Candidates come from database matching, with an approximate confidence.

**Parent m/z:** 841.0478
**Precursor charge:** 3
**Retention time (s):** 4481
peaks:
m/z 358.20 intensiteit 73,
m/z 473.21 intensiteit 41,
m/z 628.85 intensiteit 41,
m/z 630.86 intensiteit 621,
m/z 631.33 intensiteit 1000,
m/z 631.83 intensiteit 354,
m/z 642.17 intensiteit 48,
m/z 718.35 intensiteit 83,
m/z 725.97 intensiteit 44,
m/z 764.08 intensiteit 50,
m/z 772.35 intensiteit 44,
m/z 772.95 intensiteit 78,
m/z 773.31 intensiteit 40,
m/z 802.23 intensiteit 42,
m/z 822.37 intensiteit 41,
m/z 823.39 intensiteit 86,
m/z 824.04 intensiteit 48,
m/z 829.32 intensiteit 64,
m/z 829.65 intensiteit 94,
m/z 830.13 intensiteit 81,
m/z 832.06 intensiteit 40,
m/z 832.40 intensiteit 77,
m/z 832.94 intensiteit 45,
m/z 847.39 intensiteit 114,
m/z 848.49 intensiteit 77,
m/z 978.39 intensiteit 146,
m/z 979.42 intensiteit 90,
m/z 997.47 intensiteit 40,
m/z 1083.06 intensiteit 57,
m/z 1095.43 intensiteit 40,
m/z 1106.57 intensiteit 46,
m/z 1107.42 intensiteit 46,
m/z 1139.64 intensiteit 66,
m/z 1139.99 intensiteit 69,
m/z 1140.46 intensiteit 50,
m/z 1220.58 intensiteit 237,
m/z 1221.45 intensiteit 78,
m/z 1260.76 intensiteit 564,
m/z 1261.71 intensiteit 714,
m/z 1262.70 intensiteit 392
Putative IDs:
  ELASKPDHFYINQMENMDNPK 0.99
Chemical formula: C109H165N29O36S2
Calculated mass: 2520.1413 Da
Error: -7.8 ppm
Bonds covered: 9 of 20
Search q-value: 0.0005
Taxon: Prymnesium parvum
What each peak is:
- y3, 358.20
- y4, 473.21
- y6, 718.35
- b13(2+), 772.35
- y13(2+), 822.37
- b14-17(2+), 829.65
- y7, 847.39
- y7 13C, 848.49
- y8, 978.39
- y8 13C, 979.42
- y9, 1106.57
- b19(2+), 1139.64
- y10, 1220.58
- y10 13C, 1221.45

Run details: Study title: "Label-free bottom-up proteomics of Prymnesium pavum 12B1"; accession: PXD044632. This sample is of Prymnesium parvum origin. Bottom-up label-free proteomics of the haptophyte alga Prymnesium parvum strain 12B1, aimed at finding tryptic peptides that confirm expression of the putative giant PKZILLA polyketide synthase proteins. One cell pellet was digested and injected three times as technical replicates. Sample details: strain: 12B1; material: lyophilized cell pellet; extract: tryptic peptides (urea/SDS lysate). Cleaved with trypsin. The fragmentation method was CID, and the measurements were made on Orbitrap Fusion. Fragment masses are of low resolution, good to about 0.5 m/z.